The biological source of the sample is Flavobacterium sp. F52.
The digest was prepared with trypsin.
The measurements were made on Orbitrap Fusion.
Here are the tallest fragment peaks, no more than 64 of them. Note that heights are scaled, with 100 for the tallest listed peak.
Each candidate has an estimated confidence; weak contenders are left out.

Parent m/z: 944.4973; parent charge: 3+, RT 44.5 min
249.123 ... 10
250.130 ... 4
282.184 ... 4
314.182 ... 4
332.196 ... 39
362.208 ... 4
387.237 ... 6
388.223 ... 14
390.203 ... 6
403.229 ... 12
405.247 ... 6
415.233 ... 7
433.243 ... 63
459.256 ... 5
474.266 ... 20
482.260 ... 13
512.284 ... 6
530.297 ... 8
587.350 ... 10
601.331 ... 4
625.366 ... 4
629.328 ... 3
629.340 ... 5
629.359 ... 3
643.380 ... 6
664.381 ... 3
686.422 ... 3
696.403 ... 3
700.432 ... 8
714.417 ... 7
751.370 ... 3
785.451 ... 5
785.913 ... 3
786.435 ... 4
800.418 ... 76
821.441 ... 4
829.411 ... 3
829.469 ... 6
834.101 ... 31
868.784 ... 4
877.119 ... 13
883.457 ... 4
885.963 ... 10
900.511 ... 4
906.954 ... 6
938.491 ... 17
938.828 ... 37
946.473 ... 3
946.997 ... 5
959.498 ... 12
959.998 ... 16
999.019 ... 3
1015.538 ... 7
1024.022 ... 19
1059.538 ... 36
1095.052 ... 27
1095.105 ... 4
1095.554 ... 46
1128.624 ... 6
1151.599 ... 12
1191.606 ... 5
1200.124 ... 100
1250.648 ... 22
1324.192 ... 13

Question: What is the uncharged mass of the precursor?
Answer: 2830.470 Da = 3 × (m/z − 1.00728).

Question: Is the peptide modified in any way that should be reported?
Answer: No reportable modification.

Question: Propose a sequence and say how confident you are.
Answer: AIFTPIAAEFEANEAKIDAELIAAQGK - confident

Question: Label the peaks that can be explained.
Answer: int. FT = 249.123; b3-18 = 314.182; b3 = 332.196; int. IFT = 362.208; y4 = 403.229; a4 = 405.247; b4-18 = 415.233; b4 = 433.243; int. IFTP = 459.256; y5 = 474.266; int. PIAAE = 482.260; b5-18 = 512.284; b5 = 530.297; y6 = 587.350; b6-18 = 625.366; int. PIAAEF = 629.328; b6 = 643.380; y13^2 = 664.381; a7 = 686.422; b7-18 = 696.403; y7 = 700.432; b7 = 714.417; b8 = 785.451; y16^2 = 821.441; y8 = 829.469; y24^3 = 834.101; y17^2 = 885.963; y9 = 900.511; prec-18^3 = 938.491; prec-17^3 = 938.828; y18^2 = 959.498; y18^2 13C = 959.998; y10 = 1015.538; y19^2 = 1024.022; y20^2 = 1059.538; y21^2 = 1095.052; y21^2 13C = 1095.554; y11 = 1128.624; y22^2 = 1151.599; y23-17^2 = 1191.606; y23^2 = 1200.124; b24^2 = 1250.648; y25^2 = 1324.192